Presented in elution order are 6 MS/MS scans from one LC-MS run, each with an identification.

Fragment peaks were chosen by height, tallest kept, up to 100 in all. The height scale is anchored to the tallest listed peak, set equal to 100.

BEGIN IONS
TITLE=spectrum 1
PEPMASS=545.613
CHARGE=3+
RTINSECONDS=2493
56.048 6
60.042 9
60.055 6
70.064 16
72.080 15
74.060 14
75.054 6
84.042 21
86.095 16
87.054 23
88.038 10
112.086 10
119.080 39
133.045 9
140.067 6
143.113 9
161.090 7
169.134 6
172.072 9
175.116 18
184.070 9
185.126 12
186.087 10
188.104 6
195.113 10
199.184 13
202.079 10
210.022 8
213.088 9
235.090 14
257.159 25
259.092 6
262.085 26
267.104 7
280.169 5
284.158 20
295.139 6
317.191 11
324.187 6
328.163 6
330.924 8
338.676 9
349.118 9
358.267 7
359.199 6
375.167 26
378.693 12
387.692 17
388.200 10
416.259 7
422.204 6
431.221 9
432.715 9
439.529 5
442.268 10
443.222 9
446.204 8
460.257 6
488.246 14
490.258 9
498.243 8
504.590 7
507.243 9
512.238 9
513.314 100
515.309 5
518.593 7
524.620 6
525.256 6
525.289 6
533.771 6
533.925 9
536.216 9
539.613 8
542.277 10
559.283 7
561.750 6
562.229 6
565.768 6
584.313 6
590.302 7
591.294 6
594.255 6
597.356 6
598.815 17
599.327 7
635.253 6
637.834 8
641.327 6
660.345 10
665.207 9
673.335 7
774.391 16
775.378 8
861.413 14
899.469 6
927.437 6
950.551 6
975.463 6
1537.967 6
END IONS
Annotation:
175.116	y1 +R
317.191	y3 +AA
416.259	y4 +V
513.314	y5 +P
257.159	y5 2+
660.345	y6 +M[Oxidation]
387.692	y7 2+ +N
431.221	y8 2+ +S
262.085	b2 +TC[Carbamidomethyl]
375.167	b3 +L
488.246	b4 +I
559.283	b5 +A
673.335	b6 +N
774.391	b7 +T
861.413	b8 +S
975.463	b9 +N
422.204	y8-H2O 2+
565.768	y11-NH3 2+
74.060	a1
460.257	a4
349.118	int. SNM[Oxidation]
70.064	Imm-P
72.080	Imm-V
86.095	Imm-L/I
87.054	Imm-N
112.086	Imm-R-NH3
Leading candidate: TC[Carbamidomethyl]LIANTSNM[Oxidation]PVAAR
Probability: 0.90

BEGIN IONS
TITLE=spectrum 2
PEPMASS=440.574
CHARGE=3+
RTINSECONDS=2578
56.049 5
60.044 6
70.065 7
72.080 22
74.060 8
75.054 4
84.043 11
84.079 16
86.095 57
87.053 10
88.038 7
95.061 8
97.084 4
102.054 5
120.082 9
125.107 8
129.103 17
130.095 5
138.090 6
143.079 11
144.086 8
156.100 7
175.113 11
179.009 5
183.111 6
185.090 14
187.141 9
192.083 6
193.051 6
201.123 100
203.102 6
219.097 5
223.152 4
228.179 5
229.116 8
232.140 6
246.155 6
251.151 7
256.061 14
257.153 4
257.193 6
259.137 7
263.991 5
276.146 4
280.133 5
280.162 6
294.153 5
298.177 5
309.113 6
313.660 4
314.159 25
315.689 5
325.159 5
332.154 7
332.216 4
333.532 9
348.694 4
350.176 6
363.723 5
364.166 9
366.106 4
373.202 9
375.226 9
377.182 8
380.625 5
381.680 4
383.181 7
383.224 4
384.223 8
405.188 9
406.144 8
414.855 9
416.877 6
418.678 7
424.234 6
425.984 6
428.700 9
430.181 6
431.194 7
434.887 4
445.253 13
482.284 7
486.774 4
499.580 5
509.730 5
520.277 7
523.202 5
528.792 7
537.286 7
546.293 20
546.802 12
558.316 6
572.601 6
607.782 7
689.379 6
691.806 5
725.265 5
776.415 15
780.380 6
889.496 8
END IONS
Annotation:
74.060	y1 2+ +K
689.379	y6
776.415	y7 +S
889.496	y8 +L
445.253	y8 2+
546.293	y10 2+ +TT
229.116	b2 +DI
129.103	y1-H2O
486.774	y9-H2O 2+
537.286	y10-H2O 2+
88.038	a1
201.123	a2
60.044	Imm-S
84.043	Imm-E-H2O
84.079	Imm-K-NH3
86.095	Imm-L/I
102.054	Imm-E
Leading candidate: DITTLSGDELKK
Probability: 0.90

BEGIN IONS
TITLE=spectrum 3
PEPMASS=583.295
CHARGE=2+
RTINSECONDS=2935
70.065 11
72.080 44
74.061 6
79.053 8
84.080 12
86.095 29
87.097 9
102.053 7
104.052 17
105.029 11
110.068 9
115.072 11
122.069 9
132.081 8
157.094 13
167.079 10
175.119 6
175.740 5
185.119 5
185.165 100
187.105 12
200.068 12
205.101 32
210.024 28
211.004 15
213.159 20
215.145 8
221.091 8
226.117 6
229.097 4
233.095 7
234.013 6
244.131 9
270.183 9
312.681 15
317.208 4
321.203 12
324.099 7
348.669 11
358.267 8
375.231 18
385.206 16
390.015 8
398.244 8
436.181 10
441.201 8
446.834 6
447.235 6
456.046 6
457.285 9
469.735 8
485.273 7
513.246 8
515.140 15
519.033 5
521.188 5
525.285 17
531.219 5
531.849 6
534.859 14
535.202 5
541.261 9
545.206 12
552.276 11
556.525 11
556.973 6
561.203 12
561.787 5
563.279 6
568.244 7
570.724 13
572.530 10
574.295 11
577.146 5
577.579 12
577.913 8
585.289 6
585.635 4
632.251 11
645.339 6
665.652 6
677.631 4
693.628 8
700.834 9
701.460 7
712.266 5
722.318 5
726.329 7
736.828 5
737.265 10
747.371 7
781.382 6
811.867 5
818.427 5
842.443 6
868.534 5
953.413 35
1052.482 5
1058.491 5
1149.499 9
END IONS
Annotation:
781.382	y7
953.413	y9 +GD
1052.482	y10 +V
213.159	b2 +LV
270.183	b3 +G
385.206	b4 +D
185.165	a2
72.080	Imm-V
84.080	Imm-K-NH3
86.095	Imm-L/I
Leading candidate: LVGDVDFDSAK
Probability: 0.90

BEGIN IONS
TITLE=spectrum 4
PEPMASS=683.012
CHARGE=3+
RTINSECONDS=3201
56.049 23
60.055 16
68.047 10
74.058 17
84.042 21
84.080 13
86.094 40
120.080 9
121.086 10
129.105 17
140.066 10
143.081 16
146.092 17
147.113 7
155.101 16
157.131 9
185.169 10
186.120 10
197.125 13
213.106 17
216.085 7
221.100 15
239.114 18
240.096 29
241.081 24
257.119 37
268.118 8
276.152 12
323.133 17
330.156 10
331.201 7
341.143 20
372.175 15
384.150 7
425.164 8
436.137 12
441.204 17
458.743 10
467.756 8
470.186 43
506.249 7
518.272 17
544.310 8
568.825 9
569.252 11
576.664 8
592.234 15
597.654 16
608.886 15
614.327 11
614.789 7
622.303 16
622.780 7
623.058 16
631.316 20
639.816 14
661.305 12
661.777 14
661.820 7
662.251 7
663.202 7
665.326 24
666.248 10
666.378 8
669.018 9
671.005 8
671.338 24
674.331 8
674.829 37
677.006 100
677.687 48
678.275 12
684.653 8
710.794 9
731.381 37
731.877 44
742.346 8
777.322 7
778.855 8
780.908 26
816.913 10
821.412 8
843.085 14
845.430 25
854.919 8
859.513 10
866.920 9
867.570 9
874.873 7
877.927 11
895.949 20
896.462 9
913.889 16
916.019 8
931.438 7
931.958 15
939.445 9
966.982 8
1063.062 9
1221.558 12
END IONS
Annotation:
147.113	y1 +K
276.152	y2 +E
631.316	y10 2+
674.829	y11 2+ +S
731.381	y12 2+ +L
780.908	y13 2+ +V
845.430	y14 2+ +E
895.949	y15 2+ +T
186.120	y3-H2O 2+
622.303	y10-H2O 2+
239.114	b2-H2O
240.096	b2-NH3
341.143	b3-NH3
470.186	b4-NH3
569.252	b5-NH3
877.927	b15-NH3 2+
677.006	parent-H2O 3+
84.080	Imm-K-NH3
86.094	Imm-L/I
731.877	y12 2+ 13C
Leading candidate: QQTEVLSTEDERELIEK
Probability: 0.98

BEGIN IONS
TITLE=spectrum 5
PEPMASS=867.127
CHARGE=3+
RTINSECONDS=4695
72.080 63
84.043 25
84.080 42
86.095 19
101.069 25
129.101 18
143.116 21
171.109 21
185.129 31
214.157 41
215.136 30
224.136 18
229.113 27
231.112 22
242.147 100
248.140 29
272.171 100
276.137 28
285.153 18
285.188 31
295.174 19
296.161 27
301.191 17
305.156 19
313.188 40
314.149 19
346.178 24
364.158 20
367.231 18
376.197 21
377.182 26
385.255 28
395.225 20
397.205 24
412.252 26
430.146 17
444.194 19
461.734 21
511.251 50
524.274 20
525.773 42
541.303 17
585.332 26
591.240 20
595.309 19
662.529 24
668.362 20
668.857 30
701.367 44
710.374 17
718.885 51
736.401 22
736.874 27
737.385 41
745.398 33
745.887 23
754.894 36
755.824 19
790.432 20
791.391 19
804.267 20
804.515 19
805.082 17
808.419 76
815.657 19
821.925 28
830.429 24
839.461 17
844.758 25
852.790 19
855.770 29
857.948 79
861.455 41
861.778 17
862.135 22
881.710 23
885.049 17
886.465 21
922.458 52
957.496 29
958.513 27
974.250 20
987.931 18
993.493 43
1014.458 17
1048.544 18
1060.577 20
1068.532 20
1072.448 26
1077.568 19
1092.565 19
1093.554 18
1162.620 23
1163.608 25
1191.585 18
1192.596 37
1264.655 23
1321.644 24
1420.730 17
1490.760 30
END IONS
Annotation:
397.205	y3 +SYK
511.251	y4 +N
808.419	y7 +PTV
922.458	y8 +N
461.734	y8 2+
993.493	y9 +A
1092.565	y10 +V
1163.608	y11 +A
1264.655	y12 +T
1162.620	y23 2+
276.137	b2 +QF
377.182	b3 +T
1068.532	b10
668.362	b13 2+ +PAV
718.885	b14 2+ +T
839.461	b17 2+ +AVA
129.101	y1-H2O
791.391	y7-NH3
525.773	b10-H2O 2+
710.374	b14-NH3 2+
1490.760	b15-NH3
745.398	b15-H2O 2+
745.887	b15-NH3 2+
1093.554	b22-NH3 2+
101.069	a1
248.140	a2
861.455	parent-NH3 3+
285.153	int. VAN
72.080	Imm-V
84.043	Imm-E-H2O
84.080	Imm-K-NH3
86.095	Imm-L/I
Leading candidate: QFTAGILEHAPAVTAVANPTVNSYK
Probability: 0.90
Likely also present: QLAVEAYADSVEALPR/2 at m/z 866.44, with b2 242.147, y2 272.171, b3 313.188, y3 385.255, b4 412.252, y5 585.332, y8 886.465, y9 957.496

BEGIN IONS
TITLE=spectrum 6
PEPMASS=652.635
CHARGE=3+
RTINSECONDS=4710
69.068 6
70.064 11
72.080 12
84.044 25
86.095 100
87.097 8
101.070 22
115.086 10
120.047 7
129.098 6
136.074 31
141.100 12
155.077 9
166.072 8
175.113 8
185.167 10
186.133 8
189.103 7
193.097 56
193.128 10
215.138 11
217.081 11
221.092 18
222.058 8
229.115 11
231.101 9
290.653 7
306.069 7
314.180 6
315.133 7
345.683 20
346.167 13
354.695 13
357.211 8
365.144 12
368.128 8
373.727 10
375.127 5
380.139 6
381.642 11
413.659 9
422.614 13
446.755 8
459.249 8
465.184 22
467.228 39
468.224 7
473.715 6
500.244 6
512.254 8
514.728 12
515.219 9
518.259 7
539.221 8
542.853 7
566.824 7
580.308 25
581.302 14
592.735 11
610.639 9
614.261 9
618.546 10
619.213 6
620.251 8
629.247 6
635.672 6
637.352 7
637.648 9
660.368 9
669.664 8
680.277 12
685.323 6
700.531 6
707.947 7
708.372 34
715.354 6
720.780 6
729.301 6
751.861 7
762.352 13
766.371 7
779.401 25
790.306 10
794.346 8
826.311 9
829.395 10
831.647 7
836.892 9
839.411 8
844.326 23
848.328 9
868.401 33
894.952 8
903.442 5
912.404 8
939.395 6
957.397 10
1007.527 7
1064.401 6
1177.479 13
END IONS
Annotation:
467.228	y3 +YER
580.308	y4 +L
290.653	y4 2+
708.372	y5 +Q
779.401	y6 +A
446.755	y7 2+ +L
1007.527	y8 +D
868.401	y14 2+
221.092	b2 +GY
848.328	b7
1064.401	b9 +TD
1177.479	b10 +L
345.683	y5-H2O 2+
193.097	a2
368.128	int. GYM[Oxidation]
70.064	Imm-P
84.044	Imm-E-H2O
86.095	Imm-L/I
101.070	Imm-Q
136.074	Imm-Y
Leading candidate: GYPGYM[Oxidation]YTDLAQLYER
Probability: 0.95

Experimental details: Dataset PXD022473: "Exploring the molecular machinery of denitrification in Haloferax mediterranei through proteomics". Organism of origin: Haloferax mediterranei ATCC 33500. Protein digestion was performed with trypsin. The fragmentation method was CID.